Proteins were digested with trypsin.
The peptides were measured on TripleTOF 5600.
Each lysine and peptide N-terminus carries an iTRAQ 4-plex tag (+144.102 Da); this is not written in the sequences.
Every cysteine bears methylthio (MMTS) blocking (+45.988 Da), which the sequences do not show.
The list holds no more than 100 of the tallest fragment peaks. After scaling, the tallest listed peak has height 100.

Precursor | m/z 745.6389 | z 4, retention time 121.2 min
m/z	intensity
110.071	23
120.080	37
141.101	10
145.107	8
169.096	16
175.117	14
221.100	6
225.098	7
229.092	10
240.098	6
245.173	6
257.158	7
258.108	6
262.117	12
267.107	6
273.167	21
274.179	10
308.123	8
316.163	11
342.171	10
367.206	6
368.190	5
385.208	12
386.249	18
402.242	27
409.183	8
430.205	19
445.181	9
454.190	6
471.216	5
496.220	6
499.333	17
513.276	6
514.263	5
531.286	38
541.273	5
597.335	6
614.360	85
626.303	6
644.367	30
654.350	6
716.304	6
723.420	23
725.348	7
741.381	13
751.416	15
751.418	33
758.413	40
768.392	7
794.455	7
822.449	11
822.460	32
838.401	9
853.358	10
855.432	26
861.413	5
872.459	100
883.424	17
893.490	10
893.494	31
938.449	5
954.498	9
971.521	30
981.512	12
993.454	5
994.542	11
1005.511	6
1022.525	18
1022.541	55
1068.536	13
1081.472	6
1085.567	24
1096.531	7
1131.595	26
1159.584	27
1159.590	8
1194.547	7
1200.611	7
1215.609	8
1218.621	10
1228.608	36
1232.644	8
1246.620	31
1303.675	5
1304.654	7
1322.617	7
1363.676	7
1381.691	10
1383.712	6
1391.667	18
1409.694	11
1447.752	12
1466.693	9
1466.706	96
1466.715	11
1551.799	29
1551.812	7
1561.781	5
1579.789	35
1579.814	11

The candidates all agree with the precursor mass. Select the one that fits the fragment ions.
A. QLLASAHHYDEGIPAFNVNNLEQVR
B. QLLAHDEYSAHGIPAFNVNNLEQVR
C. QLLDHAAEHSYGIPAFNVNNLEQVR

Candidate C, QLLDHAAEHSYGIPAFNVNNLEQVR.

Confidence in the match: 99%
Fragment matches:
imm H: 110.071
imm F: 120.080
internal PA-CO: 141.101
tag ion: 145.107
internal PA: 169.096
y1: 175.117
internal HS: 225.098
internal NN: 229.092
internal EQ-H2O: 240.098
a1: 245.173
y2-NH3: 257.158
internal EQ: 258.108
internal FN: 262.117
internal EH: 267.107
b1: 273.167
internal SYG: 308.123
internal PAF: 316.163
b5-H2O++: 367.206
b2: 386.249
y3: 402.242
internal HAAE: 409.183
internal PAFN: 430.205
internal HSYG: 445.181
internal NNLE: 471.216
b3: 499.333
y4-H2O: 513.276
y4-NH3: 514.263
y4: 531.286
b4-NH3: 597.335
b4: 614.360
y5: 644.367
a5: 723.420
b12-NH3++: 725.348
b19+++: 741.381
b5: 751.418
y6: 758.413
b6: 822.460
y7-NH3: 855.432
y7: 872.459
b7: 893.494
y8-NH3: 954.498
y8: 971.521
a8: 994.542
b8-NH3: 1005.511
b8: 1022.541
y9-NH3: 1068.536
y9: 1085.567
a9: 1131.595
b20-H2O++: 1159.584
b9: 1159.590
y10-NH3: 1215.609
b10-H2O: 1228.608
y10: 1232.644
b10: 1246.620
y11: 1303.675
a11: 1381.691
y12-NH3: 1383.712
b11-H2O: 1391.667
b11: 1409.694
b12: 1466.715
a13: 1551.799
b13-H2O: 1561.781
b13: 1579.789